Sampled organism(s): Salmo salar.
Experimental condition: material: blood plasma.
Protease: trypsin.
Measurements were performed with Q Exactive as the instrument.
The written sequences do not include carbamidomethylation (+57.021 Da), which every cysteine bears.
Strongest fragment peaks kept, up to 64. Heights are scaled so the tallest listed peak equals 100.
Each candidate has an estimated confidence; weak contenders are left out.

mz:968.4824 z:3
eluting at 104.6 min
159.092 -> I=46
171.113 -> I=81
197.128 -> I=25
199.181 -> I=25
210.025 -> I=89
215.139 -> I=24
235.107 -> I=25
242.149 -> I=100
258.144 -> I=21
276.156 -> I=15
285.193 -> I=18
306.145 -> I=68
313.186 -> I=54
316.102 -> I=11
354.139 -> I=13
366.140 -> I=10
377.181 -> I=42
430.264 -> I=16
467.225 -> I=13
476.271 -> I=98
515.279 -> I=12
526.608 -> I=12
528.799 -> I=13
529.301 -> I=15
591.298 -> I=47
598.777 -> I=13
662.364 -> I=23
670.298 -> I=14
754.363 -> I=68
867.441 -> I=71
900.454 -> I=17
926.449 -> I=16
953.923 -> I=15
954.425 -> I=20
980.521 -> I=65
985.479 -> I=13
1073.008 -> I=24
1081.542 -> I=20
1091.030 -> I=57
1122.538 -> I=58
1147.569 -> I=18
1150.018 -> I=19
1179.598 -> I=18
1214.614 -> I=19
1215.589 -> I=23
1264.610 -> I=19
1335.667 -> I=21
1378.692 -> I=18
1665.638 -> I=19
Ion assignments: y2 276.156; y4 476.271; y5 591.298; y6 754.363; y7 867.441; y8 980.521; y15^2 900.454; y19^2 1122.538; y21^2 1214.614; b2 171.113; b3 242.149; b4 313.186; y2-H2O 258.144; a4 285.193; internal-LT-H2O 197.128; internal-LT 215.139; internal-AY 235.107; internal-AAY 306.145; internal-AAYA 377.181
First choice: AVAAYALTLDDRDSM[Oxidation]QSVILYDSLEK
Confidence in the match: probable
Monoisotopic mass: 2902.4270 Da
Precursor error: -0.6 ppm
Matched intensity: 59%
Backbone bonds with an ion: 12 of 25
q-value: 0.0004
Protein: Complement C5 isoform X1 (c5, A0A1S3PRG9)
Position in protein: 1204-1229
Observed mass: 2902.425 Da